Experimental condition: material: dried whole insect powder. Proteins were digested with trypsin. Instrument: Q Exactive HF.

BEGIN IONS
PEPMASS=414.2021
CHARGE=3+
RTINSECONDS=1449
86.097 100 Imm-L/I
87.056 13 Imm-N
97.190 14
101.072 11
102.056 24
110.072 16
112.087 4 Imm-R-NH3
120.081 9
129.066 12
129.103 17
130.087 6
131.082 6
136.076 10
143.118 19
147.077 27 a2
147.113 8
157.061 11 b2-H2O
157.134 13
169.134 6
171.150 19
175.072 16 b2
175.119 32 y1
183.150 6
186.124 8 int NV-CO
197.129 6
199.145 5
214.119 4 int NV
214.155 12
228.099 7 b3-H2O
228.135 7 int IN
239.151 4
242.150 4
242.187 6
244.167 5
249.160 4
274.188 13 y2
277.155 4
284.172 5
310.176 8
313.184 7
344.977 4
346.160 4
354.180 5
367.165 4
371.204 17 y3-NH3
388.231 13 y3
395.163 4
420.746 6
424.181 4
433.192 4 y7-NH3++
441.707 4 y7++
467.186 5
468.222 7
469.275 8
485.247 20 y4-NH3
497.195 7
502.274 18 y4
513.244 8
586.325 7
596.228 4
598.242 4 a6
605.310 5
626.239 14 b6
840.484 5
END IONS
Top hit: SSAINELNNVR and an aluminium ion in place of three protons (+23.958 Da), position not fixed by the fragments
P(correct): 90%